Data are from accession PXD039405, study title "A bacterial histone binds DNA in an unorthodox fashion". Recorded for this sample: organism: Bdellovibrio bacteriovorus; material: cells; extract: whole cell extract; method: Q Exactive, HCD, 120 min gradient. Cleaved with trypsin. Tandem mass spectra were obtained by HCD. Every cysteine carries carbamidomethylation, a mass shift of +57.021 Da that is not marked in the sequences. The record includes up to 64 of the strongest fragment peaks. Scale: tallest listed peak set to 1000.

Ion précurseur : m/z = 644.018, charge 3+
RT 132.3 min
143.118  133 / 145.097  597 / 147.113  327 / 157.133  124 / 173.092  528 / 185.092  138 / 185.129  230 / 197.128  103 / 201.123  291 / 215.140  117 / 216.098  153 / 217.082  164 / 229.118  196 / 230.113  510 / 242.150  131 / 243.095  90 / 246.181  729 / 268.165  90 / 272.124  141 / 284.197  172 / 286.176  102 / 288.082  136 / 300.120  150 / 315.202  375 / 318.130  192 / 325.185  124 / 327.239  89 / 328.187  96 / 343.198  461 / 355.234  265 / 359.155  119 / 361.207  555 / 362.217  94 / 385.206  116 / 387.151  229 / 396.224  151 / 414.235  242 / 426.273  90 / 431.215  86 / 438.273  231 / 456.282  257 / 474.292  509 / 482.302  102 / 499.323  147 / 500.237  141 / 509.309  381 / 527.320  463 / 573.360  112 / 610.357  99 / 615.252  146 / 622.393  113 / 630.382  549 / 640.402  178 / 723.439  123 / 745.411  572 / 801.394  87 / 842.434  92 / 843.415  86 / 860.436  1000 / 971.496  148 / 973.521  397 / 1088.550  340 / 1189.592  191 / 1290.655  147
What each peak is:
147.113,y1
246.181,y2
361.207,y3
474.292,y4
573.360,y5
630.382,y6
745.411,y7
860.436,y8
973.521,y9
1088.550,y10
1189.592,y11
1290.655,y12
173.092,b2
230.113,b3
343.198,b4
456.282,b5
527.320,b6
640.402,b7
842.434,y8-H2O
843.415,y8-NH3
325.185,b4-H2O
438.273,b5-H2O
509.309,b6-H2O
622.393,b7-H2O
723.439,b8-H2O
145.097,a2
315.202,a4
499.323,a6
157.133,int IA-CO
185.129,int IA
197.128,int LT-H2O
201.123,int DL-CO
215.140,int LT
217.082,int TD
229.118,int DL
242.150,int AGI
268.165,int ALT-H2O
272.124,int DGV
284.197,int GII
286.176,int ALT
288.082,int DDG
300.120,int TTD-H2O
318.130,int TTD
328.187,int VID
355.234,int AGII
385.206,int DGVI
387.151,int DDGV
431.215,int LTTD
Best candidate: TAGIIALTTDLDDGVIDVK [0.99]
Mods: none
Elemental formula: C84H144N20O31
Theoretical neutral mass: 1929.0306 Da
Backbone bonds with an ion: 17 of 18
Protein match: DNA gyrase subunit A (gyrA, A0A150WQX8)
Protein positions: 635-653
Organism: Bdellovibrio bacteriovorus
Residues whose order the peaks leave open: T1-A2